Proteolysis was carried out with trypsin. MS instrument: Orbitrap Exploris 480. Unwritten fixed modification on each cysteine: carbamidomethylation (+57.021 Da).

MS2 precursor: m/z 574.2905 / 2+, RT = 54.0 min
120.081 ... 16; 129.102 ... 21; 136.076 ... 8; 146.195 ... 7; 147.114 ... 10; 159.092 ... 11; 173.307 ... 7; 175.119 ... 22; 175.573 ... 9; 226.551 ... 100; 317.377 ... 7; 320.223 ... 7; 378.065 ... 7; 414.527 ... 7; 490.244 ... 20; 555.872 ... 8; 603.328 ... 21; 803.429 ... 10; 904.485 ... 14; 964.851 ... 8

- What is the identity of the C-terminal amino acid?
  R, that is, arginine.

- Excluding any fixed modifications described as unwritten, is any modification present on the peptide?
  No, there is none to report.

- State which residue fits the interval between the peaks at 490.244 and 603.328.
  The spacing comes out at 113.084. That corresponds to leucine or isoleucine (L/I), residue mass 113.084.

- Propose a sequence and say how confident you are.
  QDTSILWER, 99%

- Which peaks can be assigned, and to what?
  159.092 → W immonium
175.119 → y1
490.244 → y3
603.328 → y4
803.429 → y6
904.485 → y7

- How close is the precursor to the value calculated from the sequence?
  -0.4 ppm, based on a calculated m/z of 574.2907.

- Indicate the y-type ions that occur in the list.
  y1, y3, y4, y6 and y7.